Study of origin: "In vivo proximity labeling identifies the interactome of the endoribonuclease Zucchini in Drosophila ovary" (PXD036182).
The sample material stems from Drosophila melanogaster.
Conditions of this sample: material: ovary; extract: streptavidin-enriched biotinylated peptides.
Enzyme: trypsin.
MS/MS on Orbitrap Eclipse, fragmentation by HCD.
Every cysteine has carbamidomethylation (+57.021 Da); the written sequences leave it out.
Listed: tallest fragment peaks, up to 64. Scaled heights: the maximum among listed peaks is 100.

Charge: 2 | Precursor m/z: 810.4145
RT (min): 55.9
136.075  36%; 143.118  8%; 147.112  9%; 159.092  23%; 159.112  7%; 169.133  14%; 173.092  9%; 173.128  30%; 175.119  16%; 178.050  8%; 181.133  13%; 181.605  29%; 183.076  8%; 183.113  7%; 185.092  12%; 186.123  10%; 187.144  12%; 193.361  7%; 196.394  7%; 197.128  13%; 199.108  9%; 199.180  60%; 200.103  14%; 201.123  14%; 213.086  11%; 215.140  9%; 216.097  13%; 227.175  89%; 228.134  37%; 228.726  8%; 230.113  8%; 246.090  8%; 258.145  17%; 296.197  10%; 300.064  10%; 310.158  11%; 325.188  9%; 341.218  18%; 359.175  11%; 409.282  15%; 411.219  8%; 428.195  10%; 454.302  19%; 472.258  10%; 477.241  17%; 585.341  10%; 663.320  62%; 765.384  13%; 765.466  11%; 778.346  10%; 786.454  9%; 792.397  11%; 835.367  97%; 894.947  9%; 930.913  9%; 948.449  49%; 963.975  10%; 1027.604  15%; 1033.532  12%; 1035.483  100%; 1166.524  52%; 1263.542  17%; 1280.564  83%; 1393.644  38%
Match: LLINMSIGDWTSNR
Confidence: secure, 99%
Precursor error: +0.4 ppm | Share of listed intensity explained: 67% | Bond coverage: 10 of 13 | Residues whose order the peaks leave open: T11-N13
Fragment ions: 159.092 -> imm(W) | 173.128 -> internal SI-CO | 175.119 -> y1+ | 183.113 -> internal SI-H2O | 199.180 -> a2+ | 201.123 -> internal SI | 227.175 -> b2+ | 228.134 -> internal IN | 246.090 -> internal NM | 258.145 -> internal SIG | 341.218 -> internal LIN | 359.175 -> internal INM | 454.302 -> b4+ | 472.258 -> internal LINM | 477.241 -> y4+ | 585.341 -> b5+ | 663.320 -> y5+ | 778.346 -> y6+ | 835.367 -> y7+ | 948.449 -> y8+ | 1035.483 -> y9+ | 1166.524 -> y10+ | 1263.542 -> y11-NH3+ | 1280.564 -> y11+ | 1393.644 -> y12+